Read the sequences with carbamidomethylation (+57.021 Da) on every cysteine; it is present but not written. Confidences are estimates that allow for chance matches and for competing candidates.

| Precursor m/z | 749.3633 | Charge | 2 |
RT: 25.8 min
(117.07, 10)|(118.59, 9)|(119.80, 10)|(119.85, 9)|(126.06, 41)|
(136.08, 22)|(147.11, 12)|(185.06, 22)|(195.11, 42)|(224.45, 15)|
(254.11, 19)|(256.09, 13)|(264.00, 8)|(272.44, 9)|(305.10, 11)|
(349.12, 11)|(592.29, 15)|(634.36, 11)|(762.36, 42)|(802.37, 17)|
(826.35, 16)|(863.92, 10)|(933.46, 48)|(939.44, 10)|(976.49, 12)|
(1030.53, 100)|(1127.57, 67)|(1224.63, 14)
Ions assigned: 147.11 = y1; 634.36 = y5; 933.46 = y8; 1030.53 = y9; 1127.57 = y10; 1224.63 = y11; 185.06 = b2-H2O; 256.09 = b3-H2O; 195.11 = int PP; 136.08 = imm. Y
Candidate sequences:
  DSAPPPPDSPNYIK, probability 90%
Mods: none; Theoretical neutral mass: 1496.7147 Da; Share of listed intensity explained: 56%; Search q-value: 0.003; From protein: Uncharacterized protein (SMACR_05815, A0A8S8ZLB7); Order not fixed by the main ion series: D1-A3, P7-S9, P10-I13

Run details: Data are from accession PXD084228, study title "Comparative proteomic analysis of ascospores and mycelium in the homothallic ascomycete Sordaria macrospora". Material from Sordaria macrospora was analysed. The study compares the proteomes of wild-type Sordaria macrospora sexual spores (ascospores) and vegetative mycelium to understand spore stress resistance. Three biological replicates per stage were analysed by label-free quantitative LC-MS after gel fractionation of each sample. The sample: genotype: wild type; medium: SWG medium. Proteolytic enzyme: trypsin. Note that the data were acquired on Q Exactive HF with HCD fragmentation.